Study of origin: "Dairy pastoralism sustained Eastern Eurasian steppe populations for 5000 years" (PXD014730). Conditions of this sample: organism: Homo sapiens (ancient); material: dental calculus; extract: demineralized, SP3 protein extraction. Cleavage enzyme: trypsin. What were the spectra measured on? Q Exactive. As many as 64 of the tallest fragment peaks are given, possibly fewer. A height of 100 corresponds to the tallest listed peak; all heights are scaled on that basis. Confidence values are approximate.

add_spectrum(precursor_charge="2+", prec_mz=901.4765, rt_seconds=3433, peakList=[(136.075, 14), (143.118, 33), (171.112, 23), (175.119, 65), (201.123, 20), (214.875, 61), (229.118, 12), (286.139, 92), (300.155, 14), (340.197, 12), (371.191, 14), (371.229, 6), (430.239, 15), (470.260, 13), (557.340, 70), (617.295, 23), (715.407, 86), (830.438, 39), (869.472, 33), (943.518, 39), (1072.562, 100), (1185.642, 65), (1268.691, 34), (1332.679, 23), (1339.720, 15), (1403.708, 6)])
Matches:
1. AVDLAM[Oxidation]IELDGTPNKAK [99%]
Mods: oxidation on M6
Molecular formula: C77H132N20O27S
Mass error: +5.2 ppm
Bonds covered: 10 of 16
Measured neutral mass: 1800.938 Da
Order taken from the database: A1-V2, G11-T12, P13-K17
Labelled peaks:
143.118 → a2
171.112 → b2
201.123 → y2-NH3
229.118 → internal-DL
286.139 → b3
300.155 → internal-DLA
340.197 → internal-PNK
470.260 → b5
557.340 → y5
617.295 → b6
715.407 → y7
830.438 → y8
869.472 → precursor-CH4SO^2
943.518 → y9
1072.562 → y10
1185.642 → y11
1332.679 → y12
1339.720 → y13-CH4SO
1403.708 → y13